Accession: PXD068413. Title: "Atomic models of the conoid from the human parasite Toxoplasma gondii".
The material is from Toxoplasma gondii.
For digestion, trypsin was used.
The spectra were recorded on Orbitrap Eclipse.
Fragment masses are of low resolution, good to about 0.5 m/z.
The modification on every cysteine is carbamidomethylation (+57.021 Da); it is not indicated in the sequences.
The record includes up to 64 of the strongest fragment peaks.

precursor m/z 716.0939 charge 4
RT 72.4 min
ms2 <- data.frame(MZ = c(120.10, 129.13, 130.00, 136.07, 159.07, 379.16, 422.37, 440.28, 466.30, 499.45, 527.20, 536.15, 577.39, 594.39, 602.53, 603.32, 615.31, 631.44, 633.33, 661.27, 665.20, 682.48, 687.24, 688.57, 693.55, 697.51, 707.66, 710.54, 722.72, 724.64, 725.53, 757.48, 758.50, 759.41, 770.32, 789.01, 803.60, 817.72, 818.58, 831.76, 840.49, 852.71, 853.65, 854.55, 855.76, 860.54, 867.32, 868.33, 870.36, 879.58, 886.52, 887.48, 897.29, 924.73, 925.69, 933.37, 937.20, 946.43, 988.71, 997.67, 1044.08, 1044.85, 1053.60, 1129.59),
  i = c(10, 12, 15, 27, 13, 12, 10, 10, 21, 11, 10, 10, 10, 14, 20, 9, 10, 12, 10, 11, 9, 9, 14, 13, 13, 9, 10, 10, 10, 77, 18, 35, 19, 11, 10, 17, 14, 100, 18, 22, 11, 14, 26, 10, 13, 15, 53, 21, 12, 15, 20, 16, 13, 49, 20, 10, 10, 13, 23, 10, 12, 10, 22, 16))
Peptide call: ADNRPPLDLSRPDWVDQEYQSTMK - secure
PTMs: none
Elemental formula: C123H189N35O42S
Error: +0.5 ppm
Cleavages seen: 9 of 23
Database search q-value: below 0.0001
Protein match: Endonuclease/exonuclease/phosphatase family protein (TGME49_293190, A0A125YFF2)
Protein's organism: Toxoplasma gondii
Precursor neutral mass: 2860.346 Da
Residues whose order the peaks leave open: A1-D8, L9-D13, S21-K24
Peak identities:
466.30: y4
594.39: y5
757.48: y6
886.52: y7
1129.59: y9
879.58: b8
724.64: b13^2
817.72: b14^2
867.32: b15^2
924.73: b16^2
988.71: b17^2
577.39: y5-17
1044.08: b18-18^2
379.16: y3 or y6^2
440.28: b4-17 or b8^2
136.07: imm(Y)
758.50: y6 M+1